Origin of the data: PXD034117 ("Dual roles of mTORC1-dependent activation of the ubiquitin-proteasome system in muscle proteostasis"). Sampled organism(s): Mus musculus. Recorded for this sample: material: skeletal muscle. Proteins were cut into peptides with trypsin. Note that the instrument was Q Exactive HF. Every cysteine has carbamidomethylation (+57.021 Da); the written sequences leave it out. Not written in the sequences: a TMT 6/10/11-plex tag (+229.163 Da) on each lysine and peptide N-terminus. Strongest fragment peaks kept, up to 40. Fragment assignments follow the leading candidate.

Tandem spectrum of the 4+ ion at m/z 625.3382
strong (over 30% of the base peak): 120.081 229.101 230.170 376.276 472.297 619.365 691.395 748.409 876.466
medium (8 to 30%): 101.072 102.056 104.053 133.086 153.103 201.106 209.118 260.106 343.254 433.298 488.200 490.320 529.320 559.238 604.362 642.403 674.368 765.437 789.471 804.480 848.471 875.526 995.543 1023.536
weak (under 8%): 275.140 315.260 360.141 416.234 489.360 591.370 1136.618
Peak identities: F immonium = 120.08, b5 = 876.47, whole tag = 230.17, y4 = 691.40, b4 = 748.41, y1 = 376.28, b2 = 472.30, internal PM = 229.10, b3 = 619.37, internal PM-CO = 201.11, b6 = 1023.54, b1 = 343.25, y2 = 490.32, E immonium = 102.06, y3 = 604.36, a5 = 848.47, y5 = 804.48, a6 = 995.54, internal PMMQ = 488.20, internal PMMQA = 559.24, Q immonium = 101.07, y4-NH3 = 674.37, M immonium = 104.05, internal MQ = 260.11, a3 = 591.37, b7 = 1136.62, internal PMM = 360.14, a1 = 315.26
Plausible peptides:
- IEFEQFLPMMQAISNNK	0.99
PTMs: only the fixed ones
Bond coverage: 12 of 16
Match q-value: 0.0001
Organism: Mus musculus
Observed mass: 2497.324 Da